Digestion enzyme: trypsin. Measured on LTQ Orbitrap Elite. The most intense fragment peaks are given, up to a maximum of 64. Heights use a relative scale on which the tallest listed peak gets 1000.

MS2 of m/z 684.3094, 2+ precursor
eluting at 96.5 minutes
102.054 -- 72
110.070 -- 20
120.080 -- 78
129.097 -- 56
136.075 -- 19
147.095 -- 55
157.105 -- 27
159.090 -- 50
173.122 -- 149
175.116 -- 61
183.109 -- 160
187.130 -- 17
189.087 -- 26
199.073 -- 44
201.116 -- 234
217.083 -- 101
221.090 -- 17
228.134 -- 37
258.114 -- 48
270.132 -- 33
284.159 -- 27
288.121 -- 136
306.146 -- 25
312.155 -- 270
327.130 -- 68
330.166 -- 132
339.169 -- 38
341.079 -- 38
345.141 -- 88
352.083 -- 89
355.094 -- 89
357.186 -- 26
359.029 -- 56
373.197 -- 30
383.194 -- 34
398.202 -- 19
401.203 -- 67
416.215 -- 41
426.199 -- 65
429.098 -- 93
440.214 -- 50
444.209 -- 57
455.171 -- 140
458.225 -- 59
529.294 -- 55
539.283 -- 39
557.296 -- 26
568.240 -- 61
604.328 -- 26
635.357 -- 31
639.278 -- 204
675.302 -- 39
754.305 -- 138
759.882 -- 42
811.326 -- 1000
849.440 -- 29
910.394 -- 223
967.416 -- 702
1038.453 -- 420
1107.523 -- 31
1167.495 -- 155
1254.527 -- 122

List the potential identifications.
LSEAGVGDAIC(mmts)MR
Certainty: 0.99
Close rivals: none found

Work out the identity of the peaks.
175.12 [y1] | 568.24 [y4] | 639.28 [y5] | 754.31 [y6] | 811.33 [y7] | 910.39 [y8] | 967.42 [y9] | 1038.45 [y10] | 1167.50 [y11] | 1254.53 [y12] | 330.17 [b3] | 401.20 [b4] | 458.23 [b5] | 557.30 [b6] | 312.16 [b3-18] | 383.19 [b4-18] | 440.21 [b5-18] | 539.28 [b6-18] | 529.29 [a6] | 675.30 [parent-18^2] | 189.09 [int. SE-28] | 199.07 [int. SE-18] | 217.08 [int. SE] | 228.13 [int. AGV] | 288.12 [int. SEA] | 345.14 [int. SEAG] | 102.05 [imm. E]

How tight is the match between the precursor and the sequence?
The theoretical value, m/z 684.3094, yields a relative error of -0.1 ppm.

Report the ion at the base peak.
m/z 811.326: y7, the last 7 residues (GDAICMR), charge 1+.

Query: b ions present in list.
b3, b4, b5 and b6.

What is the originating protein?
VWFA domain-containing protein (A0A183FQQ6), residues 1533 to 1545 (shared; other genes: 1).